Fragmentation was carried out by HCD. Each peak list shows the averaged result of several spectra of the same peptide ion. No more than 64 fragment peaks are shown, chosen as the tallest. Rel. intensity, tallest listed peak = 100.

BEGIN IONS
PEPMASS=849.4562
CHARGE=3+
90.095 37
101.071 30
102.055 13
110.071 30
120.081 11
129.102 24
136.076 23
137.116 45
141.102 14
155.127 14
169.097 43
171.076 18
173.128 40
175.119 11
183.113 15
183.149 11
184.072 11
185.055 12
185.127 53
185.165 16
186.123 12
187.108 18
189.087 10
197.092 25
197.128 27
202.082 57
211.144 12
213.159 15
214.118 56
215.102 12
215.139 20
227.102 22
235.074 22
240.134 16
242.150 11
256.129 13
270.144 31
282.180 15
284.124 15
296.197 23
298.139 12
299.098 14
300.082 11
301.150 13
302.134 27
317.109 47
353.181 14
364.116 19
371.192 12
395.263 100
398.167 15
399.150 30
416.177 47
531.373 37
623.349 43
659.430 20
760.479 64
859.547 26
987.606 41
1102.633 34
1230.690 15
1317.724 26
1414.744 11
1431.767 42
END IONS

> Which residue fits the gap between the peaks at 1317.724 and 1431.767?
For a gap of 114.043, the match is asparagine (N), with residue mass 114.043.

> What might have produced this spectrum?
VNSDVLTVSTVNSQDQVTQK(+8)PLR(+10)
Confidence in the match: firm
Other candidates: n/a

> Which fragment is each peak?
185.127 is y1, 395.263 is y3, 531.373 is y4, 659.430 is y5, 760.479 is y6, 859.547 is y7, 987.606 is y8, 1102.633 is y9, 1230.690 is y10, 1317.724 is y11, 1431.767 is y12, 214.118 is b2, 301.150 is b3, 416.177 is b4, 1414.744 is y12-NH3, 197.092 is b2-NH3, 284.124 is b3-NH3, 398.167 is b4-H2O, 399.150 is b4-NH3, 186.123 is a2, 169.097 is internal-VS-H2O, 171.076 is internal-ST-H2O, 183.149 is internal-PL-CO, 184.072 is internal-NS-H2O, 185.165 is internal-VL-CO, 187.108 is internal-VS, 189.087 is internal-ST, 197.128 is internal-LT-H2O, 202.082 is internal-NS, 211.144 is internal-PL, 213.159 is internal-VL, 215.102 is internal-DV, 215.139 is internal-LT, 299.098 is internal-NSD-H2O, 302.134 is internal-SDV, 317.109 is internal-NSD, 101.071 is imm(Q)

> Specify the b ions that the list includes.
b2, b3 and b4.

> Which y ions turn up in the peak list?
y1, y3, y4, y5, y6, y7, y8, y9, y10, y11 and y12.

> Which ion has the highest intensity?
The peak at m/z 395.263 is y3: the last 3 residues (PLR), charge 1+.